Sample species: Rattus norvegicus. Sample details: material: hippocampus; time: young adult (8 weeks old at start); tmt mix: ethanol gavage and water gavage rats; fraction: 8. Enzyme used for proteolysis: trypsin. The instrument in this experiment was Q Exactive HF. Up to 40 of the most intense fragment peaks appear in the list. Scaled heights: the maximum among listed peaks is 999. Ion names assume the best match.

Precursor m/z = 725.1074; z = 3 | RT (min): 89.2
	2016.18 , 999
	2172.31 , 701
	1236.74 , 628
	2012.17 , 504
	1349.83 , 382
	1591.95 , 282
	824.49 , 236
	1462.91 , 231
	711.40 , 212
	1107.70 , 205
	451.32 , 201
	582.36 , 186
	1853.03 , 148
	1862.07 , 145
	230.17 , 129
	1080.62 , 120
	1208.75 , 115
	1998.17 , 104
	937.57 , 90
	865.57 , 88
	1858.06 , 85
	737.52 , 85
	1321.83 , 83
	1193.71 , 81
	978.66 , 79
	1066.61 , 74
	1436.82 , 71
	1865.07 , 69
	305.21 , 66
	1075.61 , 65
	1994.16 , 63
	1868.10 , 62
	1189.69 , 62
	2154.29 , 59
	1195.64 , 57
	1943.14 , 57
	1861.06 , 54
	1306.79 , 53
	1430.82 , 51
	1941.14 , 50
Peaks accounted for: 451.32 is y1; 582.36 is y2; 711.40 is y3; 824.49 is y4; 937.57 is y5; 1066.61 is y6; 1195.64 is y7; 737.52 is b1; 865.57 is b2; 978.66 is b3; 1107.70 is b4; 1236.74 is b5; 1349.83 is b6; 1462.91 is b7; 1591.95 is b8; 1208.75 is a5; 1321.83 is a6; 305.21 is cleaved tag
Peptide call: [+304.2071]-K[+304.2071]QLEEILEMK[+304.2071] (0.99)
Mods: a TMTpro tag on the N-terminus, a TMTpro tag on K1 and a TMTpro tag on K10
Elemental formula: C79[13C]21H172N16[15N]6O27S
Calculated mass: 2172.3010 Da
Bond coverage: 9 of 9
Neutral mass: 2172.300 Da
Residues the ladder does not order: none